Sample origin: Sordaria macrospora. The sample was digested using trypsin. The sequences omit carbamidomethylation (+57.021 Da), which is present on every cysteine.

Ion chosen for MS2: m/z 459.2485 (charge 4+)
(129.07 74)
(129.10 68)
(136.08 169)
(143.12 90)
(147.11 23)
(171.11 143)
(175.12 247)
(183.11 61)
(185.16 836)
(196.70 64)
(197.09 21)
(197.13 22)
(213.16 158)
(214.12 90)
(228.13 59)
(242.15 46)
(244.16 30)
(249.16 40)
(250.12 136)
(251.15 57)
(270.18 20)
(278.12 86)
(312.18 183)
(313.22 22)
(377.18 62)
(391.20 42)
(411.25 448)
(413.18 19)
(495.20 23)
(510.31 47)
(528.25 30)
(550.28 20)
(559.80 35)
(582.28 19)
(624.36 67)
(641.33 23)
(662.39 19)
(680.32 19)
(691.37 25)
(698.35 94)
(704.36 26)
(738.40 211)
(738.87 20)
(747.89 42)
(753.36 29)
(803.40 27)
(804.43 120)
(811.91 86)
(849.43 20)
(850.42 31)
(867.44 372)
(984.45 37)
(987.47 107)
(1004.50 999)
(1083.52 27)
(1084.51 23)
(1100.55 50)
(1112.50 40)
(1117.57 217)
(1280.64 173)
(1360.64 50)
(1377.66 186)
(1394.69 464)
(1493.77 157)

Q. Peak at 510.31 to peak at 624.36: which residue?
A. Gap of 114.05 observed, consistent with residue mass 114.04 for asparagine (N).

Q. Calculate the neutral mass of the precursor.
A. Neutral mass: 1832.965 Da; formula: (m/z − 1.00728) × 4.

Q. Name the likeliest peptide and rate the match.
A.
1. VLGAVNYLHENNVVHR (prob. 99%)

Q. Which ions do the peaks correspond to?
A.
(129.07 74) internal GA
(129.10 68) none
(136.08 169) imm Y
(143.12 90) internal LG-CO
(147.11 23) none
(171.11 143) internal LG
(175.12 247) y1
(183.11 61) none
(185.16 836) a2
(196.70 64) none
(197.09 21) none
(197.13 22) none
(213.16 158) b2
(214.12 90) internal VN
(228.13 59) internal GAV
(242.15 46) internal LGA
(244.16 30) none
(249.16 40) none
(250.12 136) internal NY-CO
(251.15 57) internal LH
(270.18 20) b3
(278.12 86) internal NY
(312.18 183) y2
(313.22 22) none
(377.18 62) internal VNY
(391.20 42) internal NYL
(411.25 448) y3
(413.18 19) none
(495.20 23) internal HENN
(510.31 47) y4
(528.25 30) internal NYLH
(550.28 20) none
(559.80 35) none
(582.28 19) none
(624.36 67) y5
(641.33 23) none
(662.39 19) none
(680.32 19) none
(691.37 25) none
(698.35 94) none
(704.36 26) none
(738.40 211) y6
(738.87 20) y12-NH3^2+
(747.89 42) none
(753.36 29) none
(803.40 27) none
(804.43 120) none
(811.91 86) none
(849.43 20) y7-H2O
(850.42 31) y7-NH3
(867.44 372) y7
(984.45 37) none
(987.47 107) y8-NH3
(1004.50 999) y8
(1083.52 27) none
(1084.51 23) none
(1100.55 50) y9-NH3
(1112.50 40) none
(1117.57 217) y9
(1280.64 173) y10
(1360.64 50) none
(1377.66 186) y11-NH3
(1394.69 464) y11
(1493.77 157) y12

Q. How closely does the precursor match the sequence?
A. Error in ppm: +0.2 (calculated m/z 459.2484).